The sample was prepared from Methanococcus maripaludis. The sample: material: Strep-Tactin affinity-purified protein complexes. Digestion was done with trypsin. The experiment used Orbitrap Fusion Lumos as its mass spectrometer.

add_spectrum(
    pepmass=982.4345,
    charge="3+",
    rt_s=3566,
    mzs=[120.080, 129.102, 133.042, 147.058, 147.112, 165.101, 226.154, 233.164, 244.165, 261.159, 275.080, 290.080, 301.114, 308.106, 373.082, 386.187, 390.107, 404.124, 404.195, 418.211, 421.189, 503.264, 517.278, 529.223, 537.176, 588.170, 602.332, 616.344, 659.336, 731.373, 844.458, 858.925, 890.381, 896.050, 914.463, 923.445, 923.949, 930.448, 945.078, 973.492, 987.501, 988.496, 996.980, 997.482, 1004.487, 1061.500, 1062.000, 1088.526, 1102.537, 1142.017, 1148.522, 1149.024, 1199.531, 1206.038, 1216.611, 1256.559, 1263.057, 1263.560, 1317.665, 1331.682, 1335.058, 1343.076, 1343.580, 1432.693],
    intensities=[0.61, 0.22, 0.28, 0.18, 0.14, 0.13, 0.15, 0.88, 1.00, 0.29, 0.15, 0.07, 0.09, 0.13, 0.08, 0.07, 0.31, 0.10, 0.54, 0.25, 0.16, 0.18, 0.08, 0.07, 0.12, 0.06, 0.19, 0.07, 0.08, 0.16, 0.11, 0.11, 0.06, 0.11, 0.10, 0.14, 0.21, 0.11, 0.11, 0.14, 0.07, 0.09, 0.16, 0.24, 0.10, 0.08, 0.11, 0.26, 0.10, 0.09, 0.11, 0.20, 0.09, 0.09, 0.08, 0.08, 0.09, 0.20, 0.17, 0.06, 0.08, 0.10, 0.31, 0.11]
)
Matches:
- IFC[+57.0215]NDC[+71.0371]EFEGNLDTKDELEVVC[+57.0215]PK | strong, 90%
Mods: carbamidomethylation on C3, propionamide on C6 and carbamidomethylation on C22; Elemental formula: C125H193N31O45S3; Precursor mass error: -3.8 ppm; Share of listed intensity explained: 81%; Protein: Hydrogenase maturation factor HypA (hypA, Q6M0H0); Protein positions: 76-99; Species: Methanococcus maripaludis; Residues whose order the peaks leave open: I1-F2, G10-L12
Ion assignments:
  120.08 F immonium
  129.10 y1-H2O
  133.04 C(cam) immonium
  147.11 y1
  226.15 y2-H2O
  233.16 a2
  244.17 y2
  261.16 b2
  275.08 internal-C[+57.0215]N
  290.08 internal-DC[+71.0371]
  301.11 internal-EGN
  308.11 internal-FC[+57.0215]
  386.19 y3-H2O
  390.11 internal-C[+57.0215]ND
  404.12 internal-NDC[+71.0371]
  404.20 y3
  421.19 b3
  503.26 y4
  537.18 internal-FC[+57.0215]ND
  602.33 y5
  659.34 y11++
  731.37 y6
  844.46 y7
  858.93 y15++
  923.45 y16++
  923.95 y16++ M+1
  973.49 y8
  996.98 y17++
  997.48 y17++ M+1
  1061.50 y18++
  1062.00 y18++ M+1
  1088.53 y9
  1148.52 y19++
  1149.02 y19++ M+1
  1206.04 y20++
  1216.61 y10
  1263.06 y21++
  1263.56 y21++ M+1
  1317.67 y11
  1343.08 y22++
  1343.58 y22++ M+1
  1432.69 y12